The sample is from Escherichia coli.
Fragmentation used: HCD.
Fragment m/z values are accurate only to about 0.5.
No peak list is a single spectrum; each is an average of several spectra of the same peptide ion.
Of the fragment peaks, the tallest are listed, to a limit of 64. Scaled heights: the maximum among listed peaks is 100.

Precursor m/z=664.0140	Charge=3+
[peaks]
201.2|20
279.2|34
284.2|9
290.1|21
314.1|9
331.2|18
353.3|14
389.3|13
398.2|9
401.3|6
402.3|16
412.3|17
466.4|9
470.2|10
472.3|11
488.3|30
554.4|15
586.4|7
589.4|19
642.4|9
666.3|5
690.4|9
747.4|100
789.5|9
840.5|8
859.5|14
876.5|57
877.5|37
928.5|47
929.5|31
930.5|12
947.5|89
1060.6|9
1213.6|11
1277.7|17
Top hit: ASASLVLAGC[Carbamidomethyl]IAEGTTVVDR
How sure: 0.99
Lower-ranked matches: n/a
Mods: carbamidomethylation on C10
Monoisotopic mass: 1989.0201 Da
Cleavages seen: 11 of 19
Protein's organism: Escherichia coli
Order not shown by the fragments: A1-L7, G9-C10, D19-R20
Ions assigned: y2 290.1, y3 389.3, y4 488.3, y5 589.4, y6 690.4, y7 747.4, y8 876.5, y9 947.5, y10 1060.6, y12 1277.7, b7 642.4, y8-NH3 859.5, b5-H2O 412.3, a5 402.3, y8+i 877.5